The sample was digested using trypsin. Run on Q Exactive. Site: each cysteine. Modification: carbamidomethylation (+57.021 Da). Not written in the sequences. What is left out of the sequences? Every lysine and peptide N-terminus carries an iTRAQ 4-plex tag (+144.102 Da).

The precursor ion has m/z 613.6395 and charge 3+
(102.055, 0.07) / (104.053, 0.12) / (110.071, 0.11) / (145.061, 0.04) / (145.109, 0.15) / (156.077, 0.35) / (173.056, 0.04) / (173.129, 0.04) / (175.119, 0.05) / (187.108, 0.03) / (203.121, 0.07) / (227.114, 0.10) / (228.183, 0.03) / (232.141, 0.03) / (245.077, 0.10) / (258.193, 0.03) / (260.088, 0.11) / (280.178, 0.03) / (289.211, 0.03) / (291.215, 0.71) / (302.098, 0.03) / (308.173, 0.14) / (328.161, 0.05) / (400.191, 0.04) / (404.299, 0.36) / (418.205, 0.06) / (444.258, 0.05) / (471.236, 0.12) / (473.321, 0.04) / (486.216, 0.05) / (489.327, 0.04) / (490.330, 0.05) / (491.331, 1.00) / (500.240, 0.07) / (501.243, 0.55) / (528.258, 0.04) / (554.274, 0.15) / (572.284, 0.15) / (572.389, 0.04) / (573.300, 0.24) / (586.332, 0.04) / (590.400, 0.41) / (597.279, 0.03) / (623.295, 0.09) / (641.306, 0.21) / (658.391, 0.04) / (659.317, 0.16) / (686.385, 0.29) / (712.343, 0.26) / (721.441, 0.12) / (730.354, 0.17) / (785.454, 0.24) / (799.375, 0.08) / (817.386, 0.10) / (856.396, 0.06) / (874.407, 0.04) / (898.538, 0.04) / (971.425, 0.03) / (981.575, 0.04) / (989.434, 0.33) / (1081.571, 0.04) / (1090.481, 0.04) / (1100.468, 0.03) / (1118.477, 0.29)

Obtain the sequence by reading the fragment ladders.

Neutral precursor mass: 1837.897 Da, from m/z 613.6395 at charge 3+.

y series from the C-terminal end, starting value H2O + H+ (19.018):
y1 291.215: +272.197 = K(+144.10)
y2 404.299: +113.084 = L/I
y3 491.331: +87.032 = S
y4 590.400: +99.069 = V
y5 721.441: +131.041 = M
The gap from the last y ion to the whole peptide (MH+) is 1117.46, which corresponds to a stretch that the mass alone does not identify

b series, N-terminal residue first, counted from a proton (1.007):
b1 308.173: +307.166 = Y with the terminal +144.10
b2 471.236: +163.063 = Y
b3 572.284: +101.048 = T
b4 659.317: +87.033 = S
b5 730.354: +71.037 = A
b6 817.386: +87.032 = S
b7 874.407: +57.021 = G
b8 989.434: +115.027 = D
b9 1118.477: +129.043 = E

The matching peptide is YYTSASGDEMVSLK; 1837.901 Da is its calculated mass. The ladders do not distinguish L from I.

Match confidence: 0.99
Identified fragments: 102.055 -> imm. E | 104.053 -> imm. M | 145.061 -> internal SG | 145.109 -> intact tag | 173.056 -> internal GD | 187.108 -> internal VS | 245.077 -> internal DE | 260.088 -> internal SGD | 280.178 -> a1 | 291.215 -> y1 | 302.098 -> internal GDE | 308.173 -> b1 | 404.299 -> y2 | 471.236 -> b2 | 473.321 -> y3-18 | 491.331 -> y3 | 554.274 -> b3-18 | 572.284 -> b3 | 572.389 -> y4-18 | 590.400 -> y4 | 641.306 -> b4-18 | 659.317 -> b4 | 712.343 -> b5-18 | 721.441 -> y5 | 730.354 -> b5 | 799.375 -> b6-18 | 817.386 -> b6 | 856.396 -> b7-18 | 874.407 -> b7 | 971.425 -> b8-18 | 989.434 -> b8 | 1090.481 -> a9 | 1100.468 -> b9-18 | 1118.477 -> b9